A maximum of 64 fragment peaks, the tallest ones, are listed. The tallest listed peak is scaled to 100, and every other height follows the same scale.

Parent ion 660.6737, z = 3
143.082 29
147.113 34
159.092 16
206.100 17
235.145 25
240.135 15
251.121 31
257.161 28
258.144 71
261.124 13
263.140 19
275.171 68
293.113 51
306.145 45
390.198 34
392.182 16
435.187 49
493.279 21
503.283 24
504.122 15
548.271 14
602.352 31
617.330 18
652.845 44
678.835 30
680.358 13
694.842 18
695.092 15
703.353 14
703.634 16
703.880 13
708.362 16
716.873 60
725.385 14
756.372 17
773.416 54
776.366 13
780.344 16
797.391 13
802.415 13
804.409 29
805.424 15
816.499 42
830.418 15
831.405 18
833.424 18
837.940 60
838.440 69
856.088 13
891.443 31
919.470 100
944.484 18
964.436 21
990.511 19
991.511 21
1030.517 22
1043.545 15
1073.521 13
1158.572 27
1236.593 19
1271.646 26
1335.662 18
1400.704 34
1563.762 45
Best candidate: [Carbamyl]-VYELQASRVSSDVIDQK 99%
Error: +1.7 ppm
Source protein: Eukaryotic translation initiation factor 3 subunit L (EIF3L, Q9Y262)
Organism: Homo sapiens
Peak annotations: 147.11 (y1); 275.17 (y2); 390.20 (y3); 503.28 (y4); 602.35 (y5); 804.41 (y7); 891.44 (y8); 617.33 (y11^2+); 652.85 (y12^2+); 716.87 (y13^2+); 773.42 (y14^2+); 837.94 (y15^2+); 919.47 (y16^2+); 143.08 (b1); 306.15 (b2); 435.19 (b3); 548.27 (b4); 990.51 (b8); 257.16 (y2-H2O); 258.14 (y2-NH3); 708.36 (y13-NH3^2+); 293.11 (internal-YE); 838.44 (y15^2+ iso1); 991.51 (b8 iso1)

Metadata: The sample under study is from Homo sapiens. Recorded for this sample: strain: U2OS; treatment: hydroxyurea; time: 2 h; extract: His10-SUMO-2 conjugate purification (denaturing). Proteolytic enzyme: trypsin. Peptide fragmentation: HCD.